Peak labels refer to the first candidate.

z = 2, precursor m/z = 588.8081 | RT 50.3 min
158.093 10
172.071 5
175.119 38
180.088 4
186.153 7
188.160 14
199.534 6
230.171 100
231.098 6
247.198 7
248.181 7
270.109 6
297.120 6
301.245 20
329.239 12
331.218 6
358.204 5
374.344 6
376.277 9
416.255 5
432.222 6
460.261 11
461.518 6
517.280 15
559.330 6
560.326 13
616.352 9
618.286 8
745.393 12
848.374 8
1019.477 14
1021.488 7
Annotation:
175.119 → y1
432.222 → y3
618.286 → y5
848.374 → y7
329.239 → b1
559.330 → b3
616.352 → b4
745.393 → b5
158.093 → y1-17
301.245 → a1
230.171 → whole tag
ID: [TMT6plex]-VTEGQ[Deamidated]QER
Confidence in the match: 98%
Mods: a TMT 6/10/11-plex tag on the N-terminus and deamidation on Q5
Chemical formula: C45[13C]4H82N13[15N]O19
Calculated monoisotopic mass: 1175.5985 Da
Explained intensity: 58%
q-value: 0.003
Order not fixed by the main ion series: T2-E3, Q6-E7

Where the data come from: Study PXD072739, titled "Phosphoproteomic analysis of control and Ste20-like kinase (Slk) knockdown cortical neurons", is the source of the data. The sample was taken from Mus musculus. Sample conditions: material: cultured cortical neurons; time: 14-15 days in vitro; medium: Basal Medium Eagle with B-27, FBS, glucose, L-glutamine; extract: phosphopeptide enrichment; mixed conditions: control vector (channels 126-128C) and Slk knockdown shRNA (channels 129N-131). Digestion: trypsin. Mass spectrometer Q Exactive, fragmentation HCD.